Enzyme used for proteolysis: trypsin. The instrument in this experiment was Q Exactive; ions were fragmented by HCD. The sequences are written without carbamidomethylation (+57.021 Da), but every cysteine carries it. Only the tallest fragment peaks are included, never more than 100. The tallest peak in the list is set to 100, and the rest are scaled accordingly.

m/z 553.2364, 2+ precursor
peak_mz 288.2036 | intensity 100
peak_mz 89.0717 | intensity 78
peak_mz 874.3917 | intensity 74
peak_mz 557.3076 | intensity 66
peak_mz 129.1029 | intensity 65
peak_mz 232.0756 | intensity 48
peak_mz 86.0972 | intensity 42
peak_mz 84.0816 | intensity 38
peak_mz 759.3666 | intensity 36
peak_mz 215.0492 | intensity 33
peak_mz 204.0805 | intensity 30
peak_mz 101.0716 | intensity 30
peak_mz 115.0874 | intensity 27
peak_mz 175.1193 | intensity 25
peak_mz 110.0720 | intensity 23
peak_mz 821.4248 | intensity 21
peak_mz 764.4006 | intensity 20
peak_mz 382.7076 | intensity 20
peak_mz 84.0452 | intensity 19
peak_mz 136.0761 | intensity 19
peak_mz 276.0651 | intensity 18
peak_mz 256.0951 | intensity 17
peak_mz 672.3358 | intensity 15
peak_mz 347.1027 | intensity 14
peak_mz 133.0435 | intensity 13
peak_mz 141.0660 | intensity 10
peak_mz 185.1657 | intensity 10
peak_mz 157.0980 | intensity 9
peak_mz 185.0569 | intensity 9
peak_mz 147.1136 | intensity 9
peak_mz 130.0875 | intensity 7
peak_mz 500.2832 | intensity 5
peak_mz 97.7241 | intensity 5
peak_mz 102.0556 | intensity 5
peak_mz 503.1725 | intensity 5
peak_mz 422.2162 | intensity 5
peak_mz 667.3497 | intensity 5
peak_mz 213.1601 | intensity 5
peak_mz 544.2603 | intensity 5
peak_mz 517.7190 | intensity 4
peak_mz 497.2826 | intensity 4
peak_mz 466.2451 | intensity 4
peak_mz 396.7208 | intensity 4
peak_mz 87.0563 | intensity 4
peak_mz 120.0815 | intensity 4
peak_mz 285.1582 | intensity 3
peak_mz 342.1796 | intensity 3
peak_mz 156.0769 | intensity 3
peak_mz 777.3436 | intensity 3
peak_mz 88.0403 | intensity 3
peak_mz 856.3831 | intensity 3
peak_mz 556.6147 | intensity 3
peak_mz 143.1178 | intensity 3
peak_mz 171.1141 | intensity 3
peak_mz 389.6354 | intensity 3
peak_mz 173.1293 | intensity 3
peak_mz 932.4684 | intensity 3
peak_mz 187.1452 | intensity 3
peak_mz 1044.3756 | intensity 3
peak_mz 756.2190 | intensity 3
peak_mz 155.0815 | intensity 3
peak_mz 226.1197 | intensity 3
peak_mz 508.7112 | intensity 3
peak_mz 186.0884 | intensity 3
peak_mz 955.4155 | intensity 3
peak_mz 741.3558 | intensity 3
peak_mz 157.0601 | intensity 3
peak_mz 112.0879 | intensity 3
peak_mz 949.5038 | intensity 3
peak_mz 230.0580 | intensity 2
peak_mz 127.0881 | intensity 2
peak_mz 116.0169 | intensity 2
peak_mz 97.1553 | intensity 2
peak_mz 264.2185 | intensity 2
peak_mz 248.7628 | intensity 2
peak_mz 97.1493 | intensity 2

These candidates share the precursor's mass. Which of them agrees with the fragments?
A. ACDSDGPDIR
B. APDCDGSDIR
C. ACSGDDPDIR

Answer A: ACDSDGPDIR.

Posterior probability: 99%
Peak identities: 86.0972 Imm-L/I; 88.0403 Imm-D; 112.0879 Imm-R-17; 127.0881 internal-GP-28; 133.0435 Imm-C(cam); 155.0815 internal-GP; 175.1193 y1; 204.0805 a2; 232.0756 b2; 276.0651 internal-CD; 288.2036 y2; 347.1027 b3; 500.2832 y4; 508.7112 y9-18^2; 517.7190 y9^2; 557.3076 y5; 672.3358 y6; 741.3558 y7-18; 759.3666 y7; 856.3831 y8-18; 874.3917 y8